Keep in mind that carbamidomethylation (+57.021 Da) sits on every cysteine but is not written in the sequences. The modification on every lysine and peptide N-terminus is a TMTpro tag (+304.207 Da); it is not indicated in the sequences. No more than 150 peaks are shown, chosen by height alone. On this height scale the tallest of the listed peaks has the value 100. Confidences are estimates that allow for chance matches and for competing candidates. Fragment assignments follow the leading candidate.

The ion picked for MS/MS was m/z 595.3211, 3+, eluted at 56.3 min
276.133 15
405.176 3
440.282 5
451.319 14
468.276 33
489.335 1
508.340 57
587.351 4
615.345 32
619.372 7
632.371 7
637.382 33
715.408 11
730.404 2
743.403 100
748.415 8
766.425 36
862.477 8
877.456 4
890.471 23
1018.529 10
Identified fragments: int FQ at 276.133, int FQE at 405.176, a1 at 440.282, y1 at 451.319, b1 at 468.276, y2 at 508.340, a2 at 587.351, b2 at 615.345, y3-H2O at 619.372, y3 at 637.382, a3 at 715.408, b3 at 743.403, y4-H2O at 748.415, y4 at 766.425, a4 at 862.477, y5-NH3 at 877.456, b4 at 890.471, b5 at 1018.529
Putative peptide: YFQFQEEGK - firm
Modifications: only the fixed ones | Elemental formula: C71[13C]14H124N14[15N]4O23 | Monoisotopic mass: 1782.9438 Da | Error: -1.3 ppm | Cleavages seen: 8 of 8 | From protein: Actin-related protein 2/3 complex subunit 2 (ARPC2, O15144) | Organism: Homo sapiens | Residues whose order the peaks leave open: none

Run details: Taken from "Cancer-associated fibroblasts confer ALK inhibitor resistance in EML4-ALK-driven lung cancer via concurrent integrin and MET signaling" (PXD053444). Origin (species): Homo sapiens. Enzyme: trypsin. Tandem mass spectra were obtained on Q Exactive.